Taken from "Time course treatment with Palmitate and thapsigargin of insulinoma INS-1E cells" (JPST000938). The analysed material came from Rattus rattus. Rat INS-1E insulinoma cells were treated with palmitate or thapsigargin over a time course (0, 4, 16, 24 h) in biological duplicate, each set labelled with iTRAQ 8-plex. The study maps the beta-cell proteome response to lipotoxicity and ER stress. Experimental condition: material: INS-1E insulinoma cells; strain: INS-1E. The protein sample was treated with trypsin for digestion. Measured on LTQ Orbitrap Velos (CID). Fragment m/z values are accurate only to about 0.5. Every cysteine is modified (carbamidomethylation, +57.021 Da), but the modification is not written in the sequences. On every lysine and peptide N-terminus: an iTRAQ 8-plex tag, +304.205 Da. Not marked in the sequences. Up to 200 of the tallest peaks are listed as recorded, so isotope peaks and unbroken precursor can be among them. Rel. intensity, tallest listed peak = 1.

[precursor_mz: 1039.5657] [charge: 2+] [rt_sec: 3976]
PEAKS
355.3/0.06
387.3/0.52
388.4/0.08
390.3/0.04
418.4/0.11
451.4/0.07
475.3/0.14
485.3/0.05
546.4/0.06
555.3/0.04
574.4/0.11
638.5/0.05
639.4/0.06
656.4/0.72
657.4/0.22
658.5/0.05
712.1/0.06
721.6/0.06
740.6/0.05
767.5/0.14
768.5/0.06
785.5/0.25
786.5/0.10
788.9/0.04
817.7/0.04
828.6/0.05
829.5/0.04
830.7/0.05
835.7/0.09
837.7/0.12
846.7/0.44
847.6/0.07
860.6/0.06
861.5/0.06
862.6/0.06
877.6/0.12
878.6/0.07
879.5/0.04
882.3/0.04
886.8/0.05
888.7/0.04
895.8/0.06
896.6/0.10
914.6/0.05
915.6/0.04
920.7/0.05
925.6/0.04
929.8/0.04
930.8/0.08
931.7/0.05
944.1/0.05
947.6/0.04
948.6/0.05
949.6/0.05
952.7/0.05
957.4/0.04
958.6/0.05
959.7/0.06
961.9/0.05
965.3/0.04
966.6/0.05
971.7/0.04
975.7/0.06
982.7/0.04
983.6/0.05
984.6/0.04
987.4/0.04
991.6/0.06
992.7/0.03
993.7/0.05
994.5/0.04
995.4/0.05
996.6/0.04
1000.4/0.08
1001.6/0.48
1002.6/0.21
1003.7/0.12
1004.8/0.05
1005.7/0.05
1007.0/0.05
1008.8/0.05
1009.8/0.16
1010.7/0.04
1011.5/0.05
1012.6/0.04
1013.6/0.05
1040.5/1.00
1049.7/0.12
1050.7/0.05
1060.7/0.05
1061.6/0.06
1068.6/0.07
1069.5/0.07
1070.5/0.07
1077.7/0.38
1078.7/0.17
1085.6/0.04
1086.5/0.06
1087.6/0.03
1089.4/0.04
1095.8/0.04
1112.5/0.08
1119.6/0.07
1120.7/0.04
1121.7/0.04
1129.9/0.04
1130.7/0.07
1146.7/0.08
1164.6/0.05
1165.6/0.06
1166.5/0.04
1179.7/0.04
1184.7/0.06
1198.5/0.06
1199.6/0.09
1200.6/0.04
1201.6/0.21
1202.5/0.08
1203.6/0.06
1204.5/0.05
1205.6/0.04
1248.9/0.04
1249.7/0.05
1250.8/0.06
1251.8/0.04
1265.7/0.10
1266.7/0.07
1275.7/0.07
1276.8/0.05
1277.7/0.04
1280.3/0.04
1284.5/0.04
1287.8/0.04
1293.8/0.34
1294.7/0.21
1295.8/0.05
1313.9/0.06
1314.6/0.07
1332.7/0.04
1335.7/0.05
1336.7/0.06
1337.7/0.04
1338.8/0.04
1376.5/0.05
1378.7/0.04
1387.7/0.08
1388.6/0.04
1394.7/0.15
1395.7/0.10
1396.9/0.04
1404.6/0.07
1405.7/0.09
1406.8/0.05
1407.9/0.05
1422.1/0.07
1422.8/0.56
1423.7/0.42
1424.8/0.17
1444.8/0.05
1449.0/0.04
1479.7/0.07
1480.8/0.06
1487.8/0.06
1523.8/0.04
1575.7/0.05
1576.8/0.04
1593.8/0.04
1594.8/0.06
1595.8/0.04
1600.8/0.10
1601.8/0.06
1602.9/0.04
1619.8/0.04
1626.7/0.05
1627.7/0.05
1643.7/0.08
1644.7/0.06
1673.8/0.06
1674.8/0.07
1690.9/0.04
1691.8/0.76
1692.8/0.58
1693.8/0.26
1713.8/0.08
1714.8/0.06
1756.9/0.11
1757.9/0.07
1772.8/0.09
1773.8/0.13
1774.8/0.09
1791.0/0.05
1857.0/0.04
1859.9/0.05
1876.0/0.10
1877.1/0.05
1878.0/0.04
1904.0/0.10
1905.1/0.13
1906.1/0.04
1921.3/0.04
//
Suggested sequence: LGVFRAESEEGPDVLR, 99%
Modified residues: only the fixed ones; Monoisotopic mass: 2077.1111 Da; Precursor mass error: +2.8 ppm; Explained intensity: 50%; Bonds covered: 14 of 15; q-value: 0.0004; Protein: Protein transport protein SEC23 (Sec23b, A0A8I5ZKS5); Protein positions: 531-546
Peak annotations:
  387.3 y3+
  388.4 y3+ isotope
  390.3 a1+
  418.4 b1+
  475.3 b2+
  485.3 y4-NH3+
  546.4 a3+
  574.4 b3+
  656.4 y6+
  657.4 y6+ isotope
  712.1 b10++
  721.6 b4+
  785.5 y7+
  786.5 y7+ isotope
  846.7 b13++
  860.6 b5-NH3+
  877.6 b5+
  878.6 b5+ isotope
  914.6 y8+
  915.6 y8+ isotope
  920.7 a6+
  948.6 b6+
  1001.6 y9+
  1002.6 y9+ isotope
  1049.7 a7+
  1060.7 b7-NH3+
  1077.7 b7+
  1078.7 b7+ isotope
  1112.5 y10-H2O+
  1146.7 b8-H2O+
  1201.6 y11+
  1202.5 y11+ isotope
  1265.7 a9+
  1275.7 b9-H2O+
  1276.8 b9-H2O+ isotope
  1293.8 b9+
  1294.7 b9+ isotope
  1405.7 b10-NH3+
  1406.8 b10-NH3+ isotope
  1422.8 b10+
  1423.7 b10+ isotope
  1479.7 b11+
  1480.8 b11+ isotope
  1487.8 y13-NH3+
  1673.8 b13-H2O+
  1674.8 b13-NH3+
  1691.8 b13+
  1692.8 b13+ isotope
  1773.8 b14-NH3+
  1774.8 b14-NH3+ isotope
  1791.0 b14+
  1904.0 b15+
  1905.1 b15+ isotope